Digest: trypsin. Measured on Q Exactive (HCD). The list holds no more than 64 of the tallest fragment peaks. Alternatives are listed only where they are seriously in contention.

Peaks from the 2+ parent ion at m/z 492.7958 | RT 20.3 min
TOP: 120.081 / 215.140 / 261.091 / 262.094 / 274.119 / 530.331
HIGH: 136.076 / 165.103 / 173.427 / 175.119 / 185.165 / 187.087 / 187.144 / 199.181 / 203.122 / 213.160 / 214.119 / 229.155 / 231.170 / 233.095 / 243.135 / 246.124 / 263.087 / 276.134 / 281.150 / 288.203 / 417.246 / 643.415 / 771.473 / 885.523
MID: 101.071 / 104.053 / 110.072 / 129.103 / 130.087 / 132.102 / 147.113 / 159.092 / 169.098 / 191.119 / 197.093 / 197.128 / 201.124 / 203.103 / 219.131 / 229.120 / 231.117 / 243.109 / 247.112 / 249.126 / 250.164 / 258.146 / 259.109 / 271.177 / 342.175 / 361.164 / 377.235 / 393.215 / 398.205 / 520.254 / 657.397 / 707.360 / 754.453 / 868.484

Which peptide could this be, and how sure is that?
VNQLIEIR
Match probability: 0.99

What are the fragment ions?
101.071 Imm-Q | 175.119 y1 | 197.093 b2-NH3 | 214.119 b2 | 271.177 y2-NH3 | 288.203 y2 | 342.175 b3 | 377.235 y6-H2O^2 | 417.246 y3 | 530.331 y4 | 643.415 y5 | 754.453 y6-NH3 | 771.473 y6 | 868.484 y7-NH3 | 885.523 y7

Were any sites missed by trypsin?
No.

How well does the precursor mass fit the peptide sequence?
+0.7 ppm, based on a calculated m/z of 492.7955.

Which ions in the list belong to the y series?
y1, y2, y3, y4, y5, y6 and y7.